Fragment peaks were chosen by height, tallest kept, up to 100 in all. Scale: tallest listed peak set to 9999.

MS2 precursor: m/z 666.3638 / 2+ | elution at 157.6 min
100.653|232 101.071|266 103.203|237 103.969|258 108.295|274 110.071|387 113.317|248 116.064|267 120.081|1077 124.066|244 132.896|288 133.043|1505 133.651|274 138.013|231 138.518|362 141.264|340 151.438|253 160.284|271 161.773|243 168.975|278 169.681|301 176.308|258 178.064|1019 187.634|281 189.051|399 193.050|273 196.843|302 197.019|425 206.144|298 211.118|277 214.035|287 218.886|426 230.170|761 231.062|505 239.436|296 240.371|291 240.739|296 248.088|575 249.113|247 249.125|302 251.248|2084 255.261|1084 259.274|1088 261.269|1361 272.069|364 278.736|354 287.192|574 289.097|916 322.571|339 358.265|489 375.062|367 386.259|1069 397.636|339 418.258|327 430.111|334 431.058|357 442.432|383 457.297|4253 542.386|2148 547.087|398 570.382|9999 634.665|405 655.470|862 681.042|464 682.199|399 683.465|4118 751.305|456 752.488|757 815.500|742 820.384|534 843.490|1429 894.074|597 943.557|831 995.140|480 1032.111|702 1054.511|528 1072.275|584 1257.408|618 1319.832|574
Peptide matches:
1. [TMT6plex]-GVALIC[Carbamidomethyl]QLND [0.99]
Molecular formula: C54[13C]4H99N14[15N]O18S; Mass error: +1.0 ppm; Intensity explained: 50%; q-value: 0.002; Taxon: Mytilus galloprovincialis
Ion assignments: {"y2": 248.088, "b1": 287.192, "b2": 386.259, "b3": 457.297, "b4": 570.382, "b5": 683.465, "b6": 843.490, "y2-NH3": 231.062, "a2": 358.265, "a4": 542.386, "a5": 655.470, "a6": 815.500, "imm(Q)": 101.071, "imm(C(cam))": 133.043, "cleaved tag": 230.170}

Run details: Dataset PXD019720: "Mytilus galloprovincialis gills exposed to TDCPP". This one is from Mytilus galloprovincialis. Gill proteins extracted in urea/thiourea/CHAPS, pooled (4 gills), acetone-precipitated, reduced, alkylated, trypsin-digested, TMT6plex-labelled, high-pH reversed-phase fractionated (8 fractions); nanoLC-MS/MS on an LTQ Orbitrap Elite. Sample conditions: run type: fraction series; material: gills; mixed conditions: control, solvent control (acetone) and TDCPP 10 µg/L at 7 and 28 days; extract: high pH reversed-phase peptide fraction; fraction: fraction 4. Proteolytic enzyme: trypsin. MS used: LTQ Orbitrap Elite.